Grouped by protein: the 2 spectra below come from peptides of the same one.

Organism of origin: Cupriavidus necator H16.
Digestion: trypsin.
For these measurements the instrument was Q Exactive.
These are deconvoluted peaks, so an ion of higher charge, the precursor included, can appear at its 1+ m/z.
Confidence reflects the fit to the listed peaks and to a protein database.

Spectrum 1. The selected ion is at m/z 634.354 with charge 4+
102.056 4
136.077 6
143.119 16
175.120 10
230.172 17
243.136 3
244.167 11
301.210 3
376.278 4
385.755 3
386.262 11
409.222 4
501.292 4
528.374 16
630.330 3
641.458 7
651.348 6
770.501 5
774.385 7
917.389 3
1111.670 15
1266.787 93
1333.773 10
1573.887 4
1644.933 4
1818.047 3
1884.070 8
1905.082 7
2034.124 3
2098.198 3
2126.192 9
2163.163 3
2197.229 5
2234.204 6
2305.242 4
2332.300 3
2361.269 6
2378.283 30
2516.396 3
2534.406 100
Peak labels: [(175.120, "y1 +R"), (409.222, "y3 +AY"), (651.348, "y5 +LE"), (1333.773, "y9"), (1818.047, "y14"), (1905.082, "y15 +S"), (2034.124, "y16 +E"), (2163.163, "y17 +E"), (2234.204, "y18 +A"), (301.210, "b1 +[TMT6plex]-A"), (501.292, "b3 +AE"), (630.330, "b4 +E"), (774.385, "b6 +SG"), (1884.070, "b14"), (2126.192, "b16 +LE"), (2197.229, "b17 +A"), (1573.887, "y11-NH3"), (1644.933, "y12-NH3"), (2098.198, "a16"), (2534.406, "precursor"), (102.056, "imm. E"), (136.077, "imm. Y"), (230.172, "tag ion")]
Suggested sequence: [TMT6plex]-AAEESGVATRPIK[TMT6plex]DLEAYR, probability 99%

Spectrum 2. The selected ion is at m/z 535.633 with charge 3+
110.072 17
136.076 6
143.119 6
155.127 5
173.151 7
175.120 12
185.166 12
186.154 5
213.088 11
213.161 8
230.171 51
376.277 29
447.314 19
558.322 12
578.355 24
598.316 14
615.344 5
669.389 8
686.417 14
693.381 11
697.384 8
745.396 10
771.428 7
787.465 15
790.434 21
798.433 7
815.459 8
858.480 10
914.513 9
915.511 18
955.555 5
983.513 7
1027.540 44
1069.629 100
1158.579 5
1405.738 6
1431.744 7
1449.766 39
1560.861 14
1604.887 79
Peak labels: [(376.277, "y1 +K[TMT6plex]"), (447.314, "y2 +A"), (578.355, "y3 +M"), (693.381, "y4 +D"), (790.434, "y5 +P"), (558.322, "b3 +[TMT6plex]-GRD"), (615.344, "b4 +G"), (815.459, "b6 +VT"), (1027.540, "b8 +PD"), (1158.579, "b9 +M"), (598.316, "b4-NH3"), (697.384, "b5-NH3"), (798.433, "b6-NH3"), (787.465, "a6"), (1604.887, "precursor"), (230.171, "tag ion")]
Suggested sequence: [TMT6plex]-GRDGVTPDMAK[TMT6plex], probability 99%

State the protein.
Malic enzyme (NADP) (maeB, Q0KCX7).

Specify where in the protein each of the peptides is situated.
AAEESGVATRPIKDLEAYR (414-432), GRDGVTPDMAK (534-544).

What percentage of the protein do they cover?
4% (30 of 773 residues).